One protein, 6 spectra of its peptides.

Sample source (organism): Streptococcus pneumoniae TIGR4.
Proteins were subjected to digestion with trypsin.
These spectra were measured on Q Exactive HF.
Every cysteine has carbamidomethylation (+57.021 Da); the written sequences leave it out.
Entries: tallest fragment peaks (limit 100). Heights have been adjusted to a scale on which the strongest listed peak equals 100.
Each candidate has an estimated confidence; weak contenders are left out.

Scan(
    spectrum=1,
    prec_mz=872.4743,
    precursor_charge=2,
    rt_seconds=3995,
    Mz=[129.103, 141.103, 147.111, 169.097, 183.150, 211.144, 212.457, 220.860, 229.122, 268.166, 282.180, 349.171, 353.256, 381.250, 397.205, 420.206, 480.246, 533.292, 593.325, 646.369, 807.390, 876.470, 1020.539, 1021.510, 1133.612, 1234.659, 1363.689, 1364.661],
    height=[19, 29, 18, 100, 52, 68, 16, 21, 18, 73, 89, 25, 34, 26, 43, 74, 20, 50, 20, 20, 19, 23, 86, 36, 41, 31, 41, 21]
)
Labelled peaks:
129.103  y1-H2O
141.103  internal PA-CO
147.111  y1
169.097  internal PA
183.150  a2
211.144  b2
268.166  internal PAV
282.180  b3
349.171  y3
353.256  a4
381.250  b4
397.205  internal PAVE
420.206  y4
533.292  y5
593.325  b6-H2O
646.369  y6
876.470  y8
1020.539  y10
1133.612  y11
1234.659  y12
1363.689  y13
Potential peptides:
* LPAVETLGSTEIIASDK (almost certain)

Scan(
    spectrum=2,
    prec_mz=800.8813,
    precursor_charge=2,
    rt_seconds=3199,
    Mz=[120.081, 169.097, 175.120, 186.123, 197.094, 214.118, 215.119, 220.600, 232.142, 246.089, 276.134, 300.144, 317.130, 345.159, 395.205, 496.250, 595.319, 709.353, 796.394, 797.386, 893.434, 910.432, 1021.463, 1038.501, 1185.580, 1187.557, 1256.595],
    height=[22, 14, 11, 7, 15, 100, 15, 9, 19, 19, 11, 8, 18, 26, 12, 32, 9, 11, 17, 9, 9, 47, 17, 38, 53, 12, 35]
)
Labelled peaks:
120.081  imm. F
175.120  y1
186.123  a2
197.094  b2-NH3
214.118  b2
232.142  y2
246.089  internal NM
276.134  internal FQ
317.130  internal NMA
345.159  b3
395.205  y3
496.250  y4
595.319  y5
709.353  y6
796.394  y7
910.432  y8
1021.463  y9-NH3
1038.501  y9
1185.580  y10
1256.595  y11
Potential peptides:
* VNMAFQNSNVTYGR (almost certain)

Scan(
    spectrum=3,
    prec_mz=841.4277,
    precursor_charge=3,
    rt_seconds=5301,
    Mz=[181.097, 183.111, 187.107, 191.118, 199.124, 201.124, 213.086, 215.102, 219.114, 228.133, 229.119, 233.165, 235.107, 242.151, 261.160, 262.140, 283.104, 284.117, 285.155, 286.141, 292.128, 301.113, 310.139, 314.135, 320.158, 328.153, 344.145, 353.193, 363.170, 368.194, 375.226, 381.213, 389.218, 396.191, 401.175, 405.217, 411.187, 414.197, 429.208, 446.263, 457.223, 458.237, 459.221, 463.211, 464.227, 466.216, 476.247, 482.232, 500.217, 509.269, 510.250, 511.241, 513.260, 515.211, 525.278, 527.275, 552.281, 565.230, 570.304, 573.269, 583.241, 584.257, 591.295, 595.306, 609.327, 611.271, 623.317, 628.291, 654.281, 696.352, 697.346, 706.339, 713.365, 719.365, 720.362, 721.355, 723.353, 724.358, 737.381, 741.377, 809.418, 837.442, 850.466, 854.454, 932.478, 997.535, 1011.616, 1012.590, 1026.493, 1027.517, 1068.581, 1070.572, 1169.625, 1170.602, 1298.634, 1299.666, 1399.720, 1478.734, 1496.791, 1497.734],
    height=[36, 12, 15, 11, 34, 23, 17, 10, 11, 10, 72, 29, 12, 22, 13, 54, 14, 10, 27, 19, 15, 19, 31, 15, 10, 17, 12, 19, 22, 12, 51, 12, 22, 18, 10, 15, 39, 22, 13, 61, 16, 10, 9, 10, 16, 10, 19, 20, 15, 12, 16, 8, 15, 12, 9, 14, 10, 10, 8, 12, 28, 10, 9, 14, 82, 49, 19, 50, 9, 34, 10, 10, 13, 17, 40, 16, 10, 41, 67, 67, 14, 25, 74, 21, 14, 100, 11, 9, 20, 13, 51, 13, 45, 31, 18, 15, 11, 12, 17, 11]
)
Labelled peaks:
187.107  internal DV-CO
191.118  internal AF-CO
201.124  a2
213.086  internal DP
215.102  internal DV
219.114  internal AF
228.133  internal NL
229.119  b2
233.165  internal FI-CO
235.107  internal YA
242.151  internal IQ
261.160  internal FI
262.140  y2
283.104  internal EGN-H2O
285.155  internal GNL
286.141  internal VEG
292.128  internal QY
301.113  internal EGN
310.139  internal PTE-H2O
314.135  internal DPT
320.158  internal TAF
328.153  internal PTE
344.145  internal DVE
375.226  y3
389.218  internal FIQ
414.197  internal EGNL
446.263  y4
457.223  b4
476.247  internal IQYA
552.281  internal FIQY
609.327  y5
611.271  b6-NH3
628.291  b6
719.365  y6-H2O
720.362  y6-NH3
723.353  b7-H2O
724.358  b7-NH3
737.381  y6
741.377  b7
837.442  b8-NH3
850.466  y7
854.454  b8
997.535  y8
1026.493  b10
1068.581  y9
1169.625  y10
1399.720  y12
1478.734  y13-H2O
1496.791  y13
Potential peptides:
* IDVEGNLIGDPTETAFIQYALDK (almost certain)

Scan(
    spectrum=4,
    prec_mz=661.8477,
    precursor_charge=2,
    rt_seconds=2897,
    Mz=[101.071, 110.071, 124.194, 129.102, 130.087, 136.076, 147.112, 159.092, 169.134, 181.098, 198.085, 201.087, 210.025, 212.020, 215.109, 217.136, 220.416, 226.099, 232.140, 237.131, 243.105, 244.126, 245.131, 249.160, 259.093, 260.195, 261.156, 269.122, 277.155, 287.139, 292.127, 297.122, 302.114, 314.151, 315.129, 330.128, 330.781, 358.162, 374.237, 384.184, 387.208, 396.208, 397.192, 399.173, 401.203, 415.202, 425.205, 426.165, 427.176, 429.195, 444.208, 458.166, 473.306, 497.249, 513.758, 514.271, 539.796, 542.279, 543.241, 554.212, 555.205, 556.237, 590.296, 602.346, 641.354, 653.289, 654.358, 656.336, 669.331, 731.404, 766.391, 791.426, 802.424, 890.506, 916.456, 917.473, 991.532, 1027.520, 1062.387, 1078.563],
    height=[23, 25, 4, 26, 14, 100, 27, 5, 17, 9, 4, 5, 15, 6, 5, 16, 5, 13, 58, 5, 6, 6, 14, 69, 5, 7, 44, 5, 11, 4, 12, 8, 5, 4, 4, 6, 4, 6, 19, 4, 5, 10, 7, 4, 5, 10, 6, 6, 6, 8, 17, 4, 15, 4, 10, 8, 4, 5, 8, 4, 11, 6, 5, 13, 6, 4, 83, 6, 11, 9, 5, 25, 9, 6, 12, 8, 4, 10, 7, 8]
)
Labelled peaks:
110.071  imm. H
217.136  a2
232.140  y2
245.131  b2
314.151  b3-H2O
387.208  y7-H2O²⁺
396.208  y7²⁺
415.202  b4-H2O
514.271  b5-H2O
654.358  y6
669.331  b6
766.391  b7
791.426  y7
991.532  y9
1078.563  y10
Potential peptides:
* LMSTVHPLPDGR (almost certain)
Likely co-fragmented peptide: LYQNAEEVINK, 2+, precursor 660.84. Ions: y1 147.112, y2 261.156, b2 277.155, y3 374.237, y4 473.306, b5 590.296, y7 802.424

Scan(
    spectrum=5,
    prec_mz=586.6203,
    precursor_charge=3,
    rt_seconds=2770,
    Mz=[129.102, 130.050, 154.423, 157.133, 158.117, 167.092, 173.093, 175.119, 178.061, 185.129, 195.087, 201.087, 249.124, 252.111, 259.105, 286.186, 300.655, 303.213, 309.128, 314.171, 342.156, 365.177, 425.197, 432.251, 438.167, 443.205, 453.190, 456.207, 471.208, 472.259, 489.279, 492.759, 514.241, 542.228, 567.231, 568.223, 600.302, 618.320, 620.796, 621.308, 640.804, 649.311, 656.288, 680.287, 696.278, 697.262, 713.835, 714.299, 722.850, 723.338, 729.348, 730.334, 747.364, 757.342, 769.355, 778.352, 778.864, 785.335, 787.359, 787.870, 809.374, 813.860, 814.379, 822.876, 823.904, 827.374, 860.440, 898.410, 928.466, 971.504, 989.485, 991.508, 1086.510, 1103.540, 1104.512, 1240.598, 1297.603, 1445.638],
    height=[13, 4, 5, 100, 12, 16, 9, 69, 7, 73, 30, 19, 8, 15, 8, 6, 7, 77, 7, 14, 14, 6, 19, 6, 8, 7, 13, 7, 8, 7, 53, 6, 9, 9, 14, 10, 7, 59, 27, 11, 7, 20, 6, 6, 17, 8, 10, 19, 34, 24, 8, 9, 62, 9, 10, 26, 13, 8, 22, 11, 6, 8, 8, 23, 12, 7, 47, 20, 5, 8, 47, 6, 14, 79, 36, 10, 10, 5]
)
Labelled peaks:
157.133  a2
167.092  internal GH-CO
173.093  internal AE-CO
175.119  y1
185.129  b2
195.087  internal GH
201.087  internal AE
252.111  internal HN
286.186  y2-NH3
300.655  y5-H2O²⁺
303.213  y2
309.128  internal GHN
314.171  b3
342.156  internal FGH
365.177  y6-H2O²⁺
432.251  y3
472.259  y4-NH3
489.279  y4
600.302  y5-H2O
618.320  y5
620.796  y10²⁺
640.804  y11-NH3²⁺
649.311  y11²⁺
713.835  y12-H2O²⁺
722.850  y12²⁺
729.348  y6-H2O
730.334  y6-NH3
747.364  y6
769.355  b7
778.352  y13-H2O²⁺
778.864  y13-NH3²⁺
787.359  y13²⁺
814.379  y14-NH3²⁺
822.876  y14²⁺
860.440  y7
898.410  b8
989.485  y8
1086.510  y9-NH3
1103.540  y9
1240.598  y10
1297.603  y11
Potential peptides:
* LAEFGHNELEEGEKR (almost certain)

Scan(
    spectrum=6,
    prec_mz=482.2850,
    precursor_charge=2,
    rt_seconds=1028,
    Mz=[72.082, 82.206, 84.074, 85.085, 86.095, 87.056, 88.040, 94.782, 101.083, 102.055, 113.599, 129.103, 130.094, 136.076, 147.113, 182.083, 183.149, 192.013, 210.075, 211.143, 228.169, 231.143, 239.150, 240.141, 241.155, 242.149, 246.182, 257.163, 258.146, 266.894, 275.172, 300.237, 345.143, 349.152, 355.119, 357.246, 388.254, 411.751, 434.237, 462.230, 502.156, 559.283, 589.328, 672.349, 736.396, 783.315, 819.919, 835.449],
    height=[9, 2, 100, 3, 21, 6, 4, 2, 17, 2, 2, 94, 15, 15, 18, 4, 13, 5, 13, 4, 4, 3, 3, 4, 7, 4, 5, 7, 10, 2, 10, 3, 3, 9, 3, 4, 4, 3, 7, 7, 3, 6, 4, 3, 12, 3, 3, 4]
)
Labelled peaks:
72.082  imm. V
86.095  imm. L/I
87.056  imm. N
129.103  y1-H2O
147.113  y1
211.143  b2-NH3
228.169  b2
258.146  y2-NH3
275.172  y2
349.152  internal FSN
388.254  y3
462.230  internal FSNI
559.283  b5-NH3
589.328  y5
736.396  y6
Potential peptides:
* KVFSNIQK (almost certain)

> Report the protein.
P-type Ca(2+) transporter (SP_1551, A0A0H2UQU8).

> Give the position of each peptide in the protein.
LAEFGHNELEEGEKR (54-68), VNMAFQNSNVTYGR (215-228), LPAVETLGSTEIIASDK (337-353), IDVEGNLIGDPTETAFIQYALDK (400-422), LMSTVHPLPDGR (447-458), KVFSNIQK (693-700).

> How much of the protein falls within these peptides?
The peptides cover 89 of the 914 residues, i.e. 10%.